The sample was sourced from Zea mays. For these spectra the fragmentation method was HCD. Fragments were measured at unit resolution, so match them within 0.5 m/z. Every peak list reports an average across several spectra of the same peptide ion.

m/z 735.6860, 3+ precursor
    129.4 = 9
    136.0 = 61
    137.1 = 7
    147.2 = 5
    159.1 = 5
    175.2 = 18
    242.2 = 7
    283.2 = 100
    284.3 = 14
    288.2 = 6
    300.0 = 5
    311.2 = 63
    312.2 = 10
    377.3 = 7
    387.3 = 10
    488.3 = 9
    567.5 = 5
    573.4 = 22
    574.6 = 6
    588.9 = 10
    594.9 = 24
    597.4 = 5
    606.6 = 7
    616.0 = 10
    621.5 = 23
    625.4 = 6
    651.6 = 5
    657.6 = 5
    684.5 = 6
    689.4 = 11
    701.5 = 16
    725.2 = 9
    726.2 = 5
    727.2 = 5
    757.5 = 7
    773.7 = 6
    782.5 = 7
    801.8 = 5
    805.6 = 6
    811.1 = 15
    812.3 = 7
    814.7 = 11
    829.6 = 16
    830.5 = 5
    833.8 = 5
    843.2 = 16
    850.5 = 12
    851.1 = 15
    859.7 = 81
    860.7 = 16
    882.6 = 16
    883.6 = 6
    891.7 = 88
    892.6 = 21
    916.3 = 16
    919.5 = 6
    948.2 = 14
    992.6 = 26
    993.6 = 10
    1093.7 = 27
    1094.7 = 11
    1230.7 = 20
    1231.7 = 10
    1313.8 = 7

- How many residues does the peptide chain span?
  18 amino acid residues.

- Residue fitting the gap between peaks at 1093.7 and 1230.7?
  Gap 137.0: histidine (H), residue mass 137.1.

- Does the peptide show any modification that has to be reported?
  Yes, it is modified: oxidation on M8.

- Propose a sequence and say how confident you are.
  1. FYLPGSYM[Oxidation]HTYQQGEVIR - near certain, 99%

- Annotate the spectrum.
  Imm-Y = 136.0, y1 = 175.2, a2 = 283.2, y2 = 288.2, b2 = 311.2, y3 = 387.3, y5 = 573.4, y5 13C = 574.6, y15^3 = 594.9, y10^2 = 616.0, y6-NH3 = 684.5, y6 = 701.5, y13-H2O^2 = 805.6, y13^2 = 814.7, y7 = 829.6, y7 13C = 830.5, y14^2 = 843.2, y15-H2O^2 = 882.6, y15^2 = 891.7, y16^2 = 948.2, y8 = 992.6, y8 13C = 993.6, y9 = 1093.7, y9 13C = 1094.7, y10 = 1230.7, y10 13C = 1231.7